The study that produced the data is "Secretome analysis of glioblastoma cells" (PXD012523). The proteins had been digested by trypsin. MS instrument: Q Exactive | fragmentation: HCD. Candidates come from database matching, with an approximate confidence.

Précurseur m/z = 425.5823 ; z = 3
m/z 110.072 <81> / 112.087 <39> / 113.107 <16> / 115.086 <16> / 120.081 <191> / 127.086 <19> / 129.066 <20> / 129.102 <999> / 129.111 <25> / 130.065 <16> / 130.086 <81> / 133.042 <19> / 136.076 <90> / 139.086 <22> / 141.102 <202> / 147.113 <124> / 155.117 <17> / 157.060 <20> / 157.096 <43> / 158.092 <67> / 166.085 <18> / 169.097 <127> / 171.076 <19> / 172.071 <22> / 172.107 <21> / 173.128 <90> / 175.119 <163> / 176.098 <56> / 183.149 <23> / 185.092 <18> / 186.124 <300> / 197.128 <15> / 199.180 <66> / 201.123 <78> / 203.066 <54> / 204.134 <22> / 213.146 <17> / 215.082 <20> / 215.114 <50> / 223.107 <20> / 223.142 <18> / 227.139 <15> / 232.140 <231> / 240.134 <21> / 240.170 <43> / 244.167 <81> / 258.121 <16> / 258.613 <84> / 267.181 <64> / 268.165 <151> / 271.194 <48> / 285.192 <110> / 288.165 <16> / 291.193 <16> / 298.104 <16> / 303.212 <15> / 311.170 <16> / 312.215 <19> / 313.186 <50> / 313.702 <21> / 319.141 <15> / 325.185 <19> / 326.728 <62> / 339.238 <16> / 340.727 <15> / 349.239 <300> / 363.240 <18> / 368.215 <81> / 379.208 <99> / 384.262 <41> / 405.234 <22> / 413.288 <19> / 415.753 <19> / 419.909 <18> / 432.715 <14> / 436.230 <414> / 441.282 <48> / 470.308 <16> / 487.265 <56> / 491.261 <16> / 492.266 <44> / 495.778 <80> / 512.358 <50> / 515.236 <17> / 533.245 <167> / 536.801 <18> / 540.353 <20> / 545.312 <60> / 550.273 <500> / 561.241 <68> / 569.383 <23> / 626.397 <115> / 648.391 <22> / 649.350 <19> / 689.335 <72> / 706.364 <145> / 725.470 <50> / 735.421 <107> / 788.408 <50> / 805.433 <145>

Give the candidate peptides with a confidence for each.
GKVK[+57.0215]VGVNGFGR
Confidence: fairly confident

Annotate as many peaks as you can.
mz,ion
112.087,imm R-NH3
120.081,imm F
129.102,int(VG-CO)
157.096,int(VG)
158.092,y1-NH3
169.097,b2-NH3
172.071,int(NG)
175.119,y1
186.124,b2
215.114,y2-NH3
232.140,y2
267.181,b3-H2O
268.165,b3-NH3
285.192,b3
313.702,b6 2+
319.141,int(NGF)
363.240,b7 2+
379.208,y3
384.262,int(VK[+57.0215]V)
413.288,int(KVK[+57.0215])
419.909,precursor-NH3 3+
436.230,y4
441.282,int(VK[+57.0215]VG)
470.308,b4
487.265,y9-NH3 2+
495.778,y9 2+
512.358,int(KVK[+57.0215]V)
533.245,y5-NH3
536.801,y10-NH3 2+
545.312,y10 2+
550.273,y5
569.383,b5
626.397,b6
689.335,y7-NH3
706.364,y7
725.470,b7
788.408,y8-NH3
805.433,y8

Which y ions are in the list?
y1, y2, y3, y4, y5, y7, y8, y9 and y10.

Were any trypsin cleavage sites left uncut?
Count: 1. Location: after K2.

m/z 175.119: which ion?
The identity of the m/z 175.119 peak is y1: the last residue (R), charge 1+.